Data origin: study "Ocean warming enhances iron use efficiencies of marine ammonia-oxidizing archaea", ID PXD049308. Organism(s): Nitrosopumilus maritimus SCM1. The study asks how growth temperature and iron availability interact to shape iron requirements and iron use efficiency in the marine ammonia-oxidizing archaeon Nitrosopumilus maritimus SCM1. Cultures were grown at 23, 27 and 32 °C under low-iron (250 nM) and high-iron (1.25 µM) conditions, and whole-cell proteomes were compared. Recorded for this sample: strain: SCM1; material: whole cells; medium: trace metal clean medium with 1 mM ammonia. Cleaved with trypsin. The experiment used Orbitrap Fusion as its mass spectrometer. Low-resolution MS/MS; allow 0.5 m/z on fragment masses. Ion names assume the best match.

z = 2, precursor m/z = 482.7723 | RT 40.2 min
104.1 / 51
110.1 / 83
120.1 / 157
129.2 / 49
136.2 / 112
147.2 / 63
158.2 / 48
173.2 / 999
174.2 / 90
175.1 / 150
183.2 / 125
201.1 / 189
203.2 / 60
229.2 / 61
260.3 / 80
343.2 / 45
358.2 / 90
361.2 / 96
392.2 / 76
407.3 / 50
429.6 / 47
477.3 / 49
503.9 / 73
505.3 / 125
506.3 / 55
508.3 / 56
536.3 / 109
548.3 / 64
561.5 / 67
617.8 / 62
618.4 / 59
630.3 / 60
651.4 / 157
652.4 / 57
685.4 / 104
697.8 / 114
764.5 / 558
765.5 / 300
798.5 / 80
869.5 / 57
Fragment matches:
mz,ion
147.2,y1
260.3,y2
407.3,y3
536.3,y4
651.4,y5
764.5,y6
201.1,b2
129.2,y1-H2O
183.2,b2-H2O
173.2,a2
120.1,immonium F
652.4,y5 M+1
765.5,y6 M+1
Possible identities:
1) SILDEFIK [0.99]
Formula: C45H73N9O14
Theoretical neutral mass: 963.5277 Da
Precursor mass error: +2.4 ppm
Explained intensity: 59%
Backbone bonds with an ion: 6 of 7
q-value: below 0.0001
Organism: Nitrosopumilus maritimus
Measured neutral mass: 963.530 Da
Order taken from the database: S1-I2